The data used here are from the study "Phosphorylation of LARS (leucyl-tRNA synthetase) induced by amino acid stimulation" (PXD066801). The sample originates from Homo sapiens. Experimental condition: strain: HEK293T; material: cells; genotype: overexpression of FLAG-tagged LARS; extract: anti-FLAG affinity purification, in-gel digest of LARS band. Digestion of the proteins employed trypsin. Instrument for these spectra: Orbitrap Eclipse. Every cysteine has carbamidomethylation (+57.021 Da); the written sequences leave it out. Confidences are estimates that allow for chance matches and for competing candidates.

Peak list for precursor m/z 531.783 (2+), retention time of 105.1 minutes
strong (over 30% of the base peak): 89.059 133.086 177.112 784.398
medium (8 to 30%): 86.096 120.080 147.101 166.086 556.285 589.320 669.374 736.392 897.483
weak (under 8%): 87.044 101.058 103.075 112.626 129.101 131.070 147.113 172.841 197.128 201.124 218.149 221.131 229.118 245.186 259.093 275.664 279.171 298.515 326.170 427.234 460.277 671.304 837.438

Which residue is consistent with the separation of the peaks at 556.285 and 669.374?
The step is 113.089; leucine or isoleucine (L/I) has residue mass 113.084 and matches it.

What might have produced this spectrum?
GRDNIIDLF 98%

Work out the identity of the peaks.
y1 at 166.086, y2 at 279.171, b5 at 556.285, b6 at 669.374, b7 at 784.398, b8 at 897.483, imm. L/I at 86.096, imm. F at 120.080

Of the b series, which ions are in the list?
b5, b6, b7 and b8.

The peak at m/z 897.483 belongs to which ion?
Peak at m/z 897.483, assigned b8: the first 8 residues (GRDNIIDL), charge 1+.

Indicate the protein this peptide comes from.
Eukaryotic translation initiation factor 3 subunit E (EIF3E, P60228), residues 228 to 236.

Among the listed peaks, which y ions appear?
y1 and y2.